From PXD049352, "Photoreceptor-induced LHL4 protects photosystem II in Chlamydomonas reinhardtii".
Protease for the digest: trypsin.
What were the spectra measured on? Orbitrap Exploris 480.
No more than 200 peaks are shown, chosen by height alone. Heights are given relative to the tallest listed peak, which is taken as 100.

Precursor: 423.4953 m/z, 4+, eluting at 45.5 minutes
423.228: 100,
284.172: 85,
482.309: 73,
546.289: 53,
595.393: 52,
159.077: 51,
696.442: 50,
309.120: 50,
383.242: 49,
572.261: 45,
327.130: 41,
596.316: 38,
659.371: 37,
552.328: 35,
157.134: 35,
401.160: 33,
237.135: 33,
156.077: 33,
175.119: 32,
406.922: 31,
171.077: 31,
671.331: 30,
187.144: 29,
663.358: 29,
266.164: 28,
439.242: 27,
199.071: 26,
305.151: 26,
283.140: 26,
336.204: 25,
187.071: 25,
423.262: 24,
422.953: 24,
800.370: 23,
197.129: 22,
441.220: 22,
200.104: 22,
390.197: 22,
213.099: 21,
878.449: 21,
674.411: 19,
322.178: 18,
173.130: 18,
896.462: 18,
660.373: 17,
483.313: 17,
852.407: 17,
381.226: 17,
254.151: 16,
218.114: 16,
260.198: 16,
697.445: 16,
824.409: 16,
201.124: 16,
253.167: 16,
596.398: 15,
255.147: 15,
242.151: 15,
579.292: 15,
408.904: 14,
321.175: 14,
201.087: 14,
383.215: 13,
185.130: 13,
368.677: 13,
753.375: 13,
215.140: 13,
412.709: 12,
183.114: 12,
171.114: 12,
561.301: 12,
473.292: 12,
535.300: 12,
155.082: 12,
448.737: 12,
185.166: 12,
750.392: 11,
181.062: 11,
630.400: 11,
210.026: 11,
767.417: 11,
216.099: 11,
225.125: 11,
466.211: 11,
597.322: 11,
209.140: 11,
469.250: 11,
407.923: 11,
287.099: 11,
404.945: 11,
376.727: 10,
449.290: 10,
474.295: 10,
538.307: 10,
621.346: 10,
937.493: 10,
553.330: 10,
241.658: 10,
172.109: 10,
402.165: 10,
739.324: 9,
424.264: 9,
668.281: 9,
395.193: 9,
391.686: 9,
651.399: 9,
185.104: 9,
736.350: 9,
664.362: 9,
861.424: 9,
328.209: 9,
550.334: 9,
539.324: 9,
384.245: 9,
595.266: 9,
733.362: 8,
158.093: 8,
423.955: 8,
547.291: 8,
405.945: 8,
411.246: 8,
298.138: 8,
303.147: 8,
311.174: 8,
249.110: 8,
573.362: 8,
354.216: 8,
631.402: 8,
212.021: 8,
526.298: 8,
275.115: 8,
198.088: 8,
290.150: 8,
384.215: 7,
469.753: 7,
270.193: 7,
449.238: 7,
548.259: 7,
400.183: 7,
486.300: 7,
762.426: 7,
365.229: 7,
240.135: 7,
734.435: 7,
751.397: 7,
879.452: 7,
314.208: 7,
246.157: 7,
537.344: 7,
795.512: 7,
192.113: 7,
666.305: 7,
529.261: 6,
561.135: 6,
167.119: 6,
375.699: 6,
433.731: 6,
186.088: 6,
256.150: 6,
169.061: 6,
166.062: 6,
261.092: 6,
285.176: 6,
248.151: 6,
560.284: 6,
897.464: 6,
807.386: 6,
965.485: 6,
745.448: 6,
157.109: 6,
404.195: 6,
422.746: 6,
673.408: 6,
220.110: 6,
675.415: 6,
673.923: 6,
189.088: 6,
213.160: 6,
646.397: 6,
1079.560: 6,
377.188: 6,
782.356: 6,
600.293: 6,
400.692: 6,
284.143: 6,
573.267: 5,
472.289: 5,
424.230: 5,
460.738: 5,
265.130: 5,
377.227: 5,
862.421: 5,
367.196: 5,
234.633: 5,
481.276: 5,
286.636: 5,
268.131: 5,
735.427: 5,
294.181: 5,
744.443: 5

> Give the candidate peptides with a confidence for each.
ESQLRPGQVTIVVHK, 0.99

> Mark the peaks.
m/z 284.17: y2
m/z 482.31: y4
m/z 595.39: y5
m/z 696.44: y6
m/z 383.24: y3
m/z 327.13: b3-H2O
m/z 596.32: b5-H2O
m/z 439.24: int. RPGQ
m/z 199.07: b2-H2O
m/z 283.14: int. PGQ
m/z 336.20: int. VVH
m/z 878.45: b8-H2O
m/z 896.46: b8
m/z 483.31: y4 iso1
m/z 697.45: y6 iso1
m/z 596.40: y5 iso1
m/z 448.74: b8²⁺
m/z 750.39: b7-H2O
m/z 597.32: b5-H2O iso1
m/z 449.29: int. IVVH
m/z 241.66: y4²⁺
m/z 539.32: y10²⁺
m/z 384.25: y3 iso1
m/z 449.24: b8²⁺ iso1
m/z 365.23: y3-H2O
m/z 751.40: b7-H2O iso1
m/z 879.45: b8-H2O iso1
m/z 314.21: int. VTI
m/z 795.51: y7
m/z 375.70: b7-H2O²⁺
m/z 285.18: y2 iso1
m/z 897.46: b8 iso1
m/z 673.92: y12²⁺
m/z 189.09: a2
m/z 1079.56: b10-NH3
m/z 284.14: int. PGQ iso1

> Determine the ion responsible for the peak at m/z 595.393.
m/z 595.393, ion y5, the last 5 residues (IVVHK), charge 1+.